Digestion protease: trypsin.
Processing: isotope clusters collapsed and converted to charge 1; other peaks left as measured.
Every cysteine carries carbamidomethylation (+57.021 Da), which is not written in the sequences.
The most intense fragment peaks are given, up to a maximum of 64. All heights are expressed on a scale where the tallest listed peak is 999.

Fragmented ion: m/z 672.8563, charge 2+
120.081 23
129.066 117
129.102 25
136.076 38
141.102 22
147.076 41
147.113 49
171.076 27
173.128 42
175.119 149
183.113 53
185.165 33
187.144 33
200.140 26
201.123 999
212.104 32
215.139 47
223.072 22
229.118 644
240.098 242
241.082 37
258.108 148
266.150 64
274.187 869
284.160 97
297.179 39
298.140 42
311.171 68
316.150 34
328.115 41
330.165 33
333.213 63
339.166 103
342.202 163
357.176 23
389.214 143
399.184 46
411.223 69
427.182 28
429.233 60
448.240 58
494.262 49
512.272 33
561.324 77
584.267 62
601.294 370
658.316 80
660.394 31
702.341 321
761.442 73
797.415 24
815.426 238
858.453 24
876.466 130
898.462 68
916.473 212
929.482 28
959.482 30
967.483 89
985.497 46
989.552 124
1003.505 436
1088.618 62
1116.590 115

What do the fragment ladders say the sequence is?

The neutral mass is 1343.698 Da for the 2+ precursor at m/z 672.8563.

Beginning at water plus a proton (19.018), read the y ions from the C-terminus:
y1 175.119: +156.101 = R
y2 274.187: +99.068 = V
y3 389.214: +115.027 = D
y5 601.294: +212.080 = a mass that would fit D + P
y6 702.341: +101.047 = T
y7 815.426: +113.085 = L/I
y8 916.473: +101.047 = T
y9 1003.505: +87.032 = S
y10 1116.590: +113.085 = L/I
Remainder from the last y ion to MH+: 228.12 = a mass that would fit D + L/I, or E + V

Starting from a proton (1.007), the b series reads from the N-terminus:
b2 229.118: +228.111 = a mass that would fit D + L/I, or E + V, or M + P
b3 342.202: +113.084 = L/I
b4 429.233: +87.031 = S

These singly charged ions give only part of the sequence: {228.111}LSTLT{212.080}DVR. L stands for leucine or isoleucine, which have the same mass.

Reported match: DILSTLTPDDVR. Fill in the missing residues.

228.111 Da is DI, whose residues add up to 228.111.
212.080 Da is PD, whose residues add up to 212.080.
The peptide's calculated mass is 1343.693 Da.

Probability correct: 0.99
Matched peaks: {"y1": 175.119, "y2": 274.187, "y3": 389.214, "y5": 601.294, "y6": 702.341, "y7": 815.426, "y8": 916.473, "y9": 1003.505, "y10": 1116.590, "b2": 229.118, "b3": 342.202, "b4": 429.233, "y5-NH3": 584.267, "y7-H2O": 797.415, "y8-H2O": 898.462, "y9-H2O": 985.497, "b4-H2O": 411.223, "b5-H2O": 512.272, "a2": 201.123, "internal-TL-CO": 187.144, "internal-TL": 215.139, "internal-PDD": 328.115, "internal-PDDV": 427.182}